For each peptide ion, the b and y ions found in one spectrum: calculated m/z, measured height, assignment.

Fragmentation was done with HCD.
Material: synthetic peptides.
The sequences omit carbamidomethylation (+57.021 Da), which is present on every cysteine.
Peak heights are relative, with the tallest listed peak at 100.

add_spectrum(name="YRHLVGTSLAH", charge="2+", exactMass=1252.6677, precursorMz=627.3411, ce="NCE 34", mz=[1098.605, 1027.568, 934.510, 914.484, 827.452, 797.452, 726.405, 684.367, 669.383, 585.299, 570.315, 549.806, 514.288, 457.746, 457.231, 427.230, 414.230, 340.198, 335.195, 320.172, 227.114, 156.077], intensity=[28, 13, 2, 7, 2, 1, 3, 2, 6, 4, 4, 2, 2, 8, 2, 3, 4, 2, 1, 5, 31, 100], ion=["b10", "b9", "y9", "b8", "b7", "y8", "b6", "y7", "b5", "y6", "b4", "b10^2", "b9^2", "b8^2", "b3", "y4", "b7^2", "y3", "b5^2", "b2", "y2", "y1"])

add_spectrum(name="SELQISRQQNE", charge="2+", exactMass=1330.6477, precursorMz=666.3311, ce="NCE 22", mz=[1115.580, 1070.559, 1002.496, 942.500, 874.438, 814.442, 761.354, 674.322, 658.341, 592.805, 571.309, 558.294, 518.221, 458.225, 330.166, 262.103, 217.082], intensity=[17, 46, 41, 27, 60, 16, 100, 27, 68, 33, 27, 56, 17, 51, 38, 40, 30], ion=["y9", "b9", "y8", "b8", "y7", "b7", "y6", "y5", "b6", "b10^2", "b5", "y9^2", "y4", "b4", "b3", "y2", "b2"])

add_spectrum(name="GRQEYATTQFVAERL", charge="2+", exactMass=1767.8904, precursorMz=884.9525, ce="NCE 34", mz=[1555.775, 1481.702, 1427.717, 1352.659, 1298.674, 1281.622, 1182.554, 1135.611, 1064.573, 1035.485, 963.526, 907.427, 862.478, 856.442, 819.405, 806.379, 734.420, 705.331, 634.294, 591.781, 587.351, 518.246, 488.283, 471.231, 417.246, 342.188, 288.203, 214.130], intensity=[58, 42, 58, 25, 100, 50, 58, 100, 83, 67, 50, 17, 42, 17, 58, 67, 33, 25, 17, 33, 25, 17, 42, 58, 17, 17, 83, 83], ion=["y13", "b13", "y12", "b12", "y11", "b11", "b10", "y10", "y9", "b9", "y8", "b8", "y7", "y14^2", "b14^2", "b7", "y6", "b6", "b5", "b10^2", "y5", "b9^2", "y4", "b4", "y3", "b3", "y2", "b2"])

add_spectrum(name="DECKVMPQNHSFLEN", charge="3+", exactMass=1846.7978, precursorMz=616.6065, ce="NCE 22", mz=[858.379, 802.371, 793.858, 763.311, 737.316, 722.356, 663.782, 632.271, 543.254, 405.107, 375.187, 262.103, 245.077, 133.061], intensity=[100, 4, 48, 7, 14, 2, 2, 4, 3, 2, 2, 7, 4, 50], ion=["b14^2", "y13^2", "b13^2", "b6", "b12^2", "y12^2", "b11^2", "b5", "y9^2", "b3", "y3", "y2", "b2", "y1"])

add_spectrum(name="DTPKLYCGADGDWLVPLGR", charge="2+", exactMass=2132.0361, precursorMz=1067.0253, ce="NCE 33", mz=[1691.821, 1578.737, 1415.674, 1293.542, 1255.643, 1198.621, 1127.584, 1121.493, 1012.557, 1009.512, 958.988, 955.536, 910.462, 878.408, 840.509, 718.377, 654.430, 555.314, 541.346, 442.277, 442.230, 345.224, 232.140, 175.119], intensity=[12, 29, 27, 4, 27, 6, 15, 4, 36, 8, 40, 2, 4, 1, 38, 7, 6, 22, 16, 100, 4, 3, 7, 5], ion=["y15", "y14", "y13", "b12", "y12", "y11", "y10", "b10", "y9", "y18^2", "y17^2", "y8", "y16^2", "b7", "y7", "b6", "y6", "b5", "y5", "y4", "b4", "y3", "y2", "y1"])

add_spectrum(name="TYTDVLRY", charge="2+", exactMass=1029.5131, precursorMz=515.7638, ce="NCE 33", mz=[929.473, 766.409, 665.362, 550.335, 451.266, 425.227, 366.166, 338.182, 265.118, 182.081], intensity=[5, 100, 26, 27, 11, 2, 1, 5, 14, 6], ion=["y7", "y6", "y5", "y4", "y3", "b7^2", "b3", "y2", "b2", "y1"])

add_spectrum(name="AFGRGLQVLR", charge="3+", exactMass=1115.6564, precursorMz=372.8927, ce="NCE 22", mz=[730.399, 602.341, 523.317, 515.330, 449.783, 387.271, 288.203, 219.113, 175.119], intensity=[1, 2, 47, 5, 100, 9, 3, 5, 3], ion=["b7", "b6", "y9^2", "y4", "y8^2", "y3", "y2", "b2", "y1"])

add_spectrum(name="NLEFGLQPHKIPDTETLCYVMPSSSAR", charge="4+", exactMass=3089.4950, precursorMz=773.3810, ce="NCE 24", mz=[1277.700, 1244.106, 1178.586, 1157.508, 1129.052, 1047.520, 997.477, 967.505, 910.963, 860.439, 834.414, 802.409, 753.037, 735.345, 698.682, 674.351, 639.354, 604.305, 579.258, 507.252, 504.245, 420.220, 368.176, 357.177, 302.656, 228.134, 175.119], intensity=[2, 3, 22, 2, 28, 25, 6, 9, 2, 3, 12, 3, 2, 35, 3, 2, 2, 100, 2, 6, 2, 2, 14, 4, 30, 11, 2], ion=["b11", "b21^2", "b20^2", "y10", "b19^2", "b18^2", "y9", "b17^2", "b16^2", "b15^2", "y8", "b7", "b19^3", "y7", "b18^3", "b6", "b11^2", "y6", "y10^2", "y5", "b4", "y4", "y7^2", "b3", "y6^2", "b2", "y1"])

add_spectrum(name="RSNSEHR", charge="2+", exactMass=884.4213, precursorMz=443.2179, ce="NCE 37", mz=[729.327, 711.317, 642.295, 574.258, 528.253, 445.215, 358.183, 356.162, 312.178, 244.140, 175.119], intensity=[28, 22, 8, 62, 4, 11, 2, 9, 48, 3, 100], ion=["y6", "b6", "y5", "b5", "y4", "b4", "b3", "b6^2", "y2", "b2", "y1"])